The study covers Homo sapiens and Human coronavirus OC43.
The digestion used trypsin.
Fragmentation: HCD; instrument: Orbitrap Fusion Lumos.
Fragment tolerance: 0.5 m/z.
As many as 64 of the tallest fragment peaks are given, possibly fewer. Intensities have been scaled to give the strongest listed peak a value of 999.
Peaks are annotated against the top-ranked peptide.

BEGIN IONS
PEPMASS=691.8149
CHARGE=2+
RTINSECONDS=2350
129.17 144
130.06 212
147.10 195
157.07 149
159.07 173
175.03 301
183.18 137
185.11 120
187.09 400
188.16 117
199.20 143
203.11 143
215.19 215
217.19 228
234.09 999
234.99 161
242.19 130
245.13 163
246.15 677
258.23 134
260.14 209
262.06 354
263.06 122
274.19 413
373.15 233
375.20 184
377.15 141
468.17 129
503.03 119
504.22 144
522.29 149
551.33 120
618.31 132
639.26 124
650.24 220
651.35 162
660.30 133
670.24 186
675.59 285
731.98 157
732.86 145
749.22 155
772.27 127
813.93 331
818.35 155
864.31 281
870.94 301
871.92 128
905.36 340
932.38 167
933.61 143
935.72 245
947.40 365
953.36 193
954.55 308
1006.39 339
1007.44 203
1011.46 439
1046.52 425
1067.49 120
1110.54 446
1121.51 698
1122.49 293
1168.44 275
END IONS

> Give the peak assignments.
147.10 [y1+], 260.14 [y2+], 375.20 [y3+], 504.22 [y4+], 818.35 [y6+], 905.36 [y7+], 1006.39 [y8+], 1121.51 [y9+], 262.06 [b2+], 377.15 [b3+], 130.06 [y1-NH3+], 242.19 [y2-H2O+], 245.13 [b2-NH3+], 234.09 [a2+], 159.07 [imm(W)], 1007.44 [y8+ isotope], 1122.49 [y9+ isotope]

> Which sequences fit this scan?
NFDTSQWEDIK
Chance of being right: 99%
Other possibilities: -